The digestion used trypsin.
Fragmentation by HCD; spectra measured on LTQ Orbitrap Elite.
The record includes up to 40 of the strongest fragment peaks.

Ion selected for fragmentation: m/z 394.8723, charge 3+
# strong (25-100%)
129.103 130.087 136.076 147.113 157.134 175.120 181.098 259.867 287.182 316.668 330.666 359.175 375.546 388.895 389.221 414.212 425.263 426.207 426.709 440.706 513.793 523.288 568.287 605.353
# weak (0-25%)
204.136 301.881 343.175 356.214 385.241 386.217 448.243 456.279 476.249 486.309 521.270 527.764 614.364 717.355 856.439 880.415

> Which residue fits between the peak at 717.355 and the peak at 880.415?
Gap: 163.060 | Match: tyrosine (Y) | Residue mass: 163.063

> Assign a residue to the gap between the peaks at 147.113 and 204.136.
The interval measures 57.023 and matches glycine (G), residue mass 57.021.

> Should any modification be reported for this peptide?
Yes. Mods: cyclisation to pyroglutamate on the N-terminus.

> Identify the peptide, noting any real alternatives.
[-17.0265]-QTGRPHGYVGK (high)

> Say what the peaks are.
129.103 is y1-H2O; 130.087 is y1-NH3; 136.076 is imm(Y); 147.113 is y1; 204.136 is y2; 330.666 is b6++; 359.175 is b7++; 426.207 is b4; 440.706 is b8++; 448.243 is int(GRPH); 523.288 is y5; 717.355 is b7; 880.415 is b8

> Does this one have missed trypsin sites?
Missed sites: 0.

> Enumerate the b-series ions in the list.
b4, b6, b7 and b8.

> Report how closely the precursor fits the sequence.
Error in ppm: +0.8 (calculated m/z 394.8720).

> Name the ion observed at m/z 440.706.
m/z 440.706 is identified as b8++, representing the first 8 residues (QTGRPHGY), charge 2+.